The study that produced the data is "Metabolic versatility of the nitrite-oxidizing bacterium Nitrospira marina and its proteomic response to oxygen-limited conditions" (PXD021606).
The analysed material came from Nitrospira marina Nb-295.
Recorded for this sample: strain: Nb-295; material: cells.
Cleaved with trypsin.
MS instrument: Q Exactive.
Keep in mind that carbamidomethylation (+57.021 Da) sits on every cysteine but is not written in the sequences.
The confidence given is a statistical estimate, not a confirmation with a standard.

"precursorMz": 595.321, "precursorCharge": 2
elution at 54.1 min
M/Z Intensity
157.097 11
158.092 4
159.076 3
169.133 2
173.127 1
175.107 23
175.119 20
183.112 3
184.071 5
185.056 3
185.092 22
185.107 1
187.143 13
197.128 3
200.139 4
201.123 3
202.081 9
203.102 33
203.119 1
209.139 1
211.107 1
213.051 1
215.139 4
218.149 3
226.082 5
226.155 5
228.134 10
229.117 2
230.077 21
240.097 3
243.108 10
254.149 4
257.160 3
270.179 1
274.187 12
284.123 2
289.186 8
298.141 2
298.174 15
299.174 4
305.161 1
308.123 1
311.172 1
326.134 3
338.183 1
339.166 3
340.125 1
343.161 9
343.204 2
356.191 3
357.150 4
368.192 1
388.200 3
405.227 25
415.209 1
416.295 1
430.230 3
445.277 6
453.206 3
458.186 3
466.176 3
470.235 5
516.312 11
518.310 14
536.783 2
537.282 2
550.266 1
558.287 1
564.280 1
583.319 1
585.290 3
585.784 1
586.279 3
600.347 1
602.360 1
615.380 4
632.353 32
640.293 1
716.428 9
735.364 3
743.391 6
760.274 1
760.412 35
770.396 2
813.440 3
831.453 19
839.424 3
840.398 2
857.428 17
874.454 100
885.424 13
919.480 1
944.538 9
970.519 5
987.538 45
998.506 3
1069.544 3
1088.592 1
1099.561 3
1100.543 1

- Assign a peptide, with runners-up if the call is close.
  TTINQNMVIR (95%)

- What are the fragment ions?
    158.092 y1-NH3
  175.107 a2
  175.119 y1
  185.092 b2-H2O
  187.143 int TI-CO
  197.128 int TI-H2O
  200.139 int IN-CO
  203.102 b2
  215.139 int TI
  228.134 int IN
  243.108 int NQ
  298.174 b3-H2O
  356.191 int INQ
  357.150 int NQN
  430.230 b4
  470.235 int INQN
  518.310 y4
  558.287 b5
  632.353 y5
  743.391 y6-NH3
  760.412 y6
  857.428 y7-NH3
  874.454 y7
  970.519 y8-NH3
  987.538 y8
  1088.592 y9

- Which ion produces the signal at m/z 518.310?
  Ion: y4. m/z: 518.310. Corresponds to the last 4 residues (MVIR), charge 1+.

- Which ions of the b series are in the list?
  b2, b4 and b5.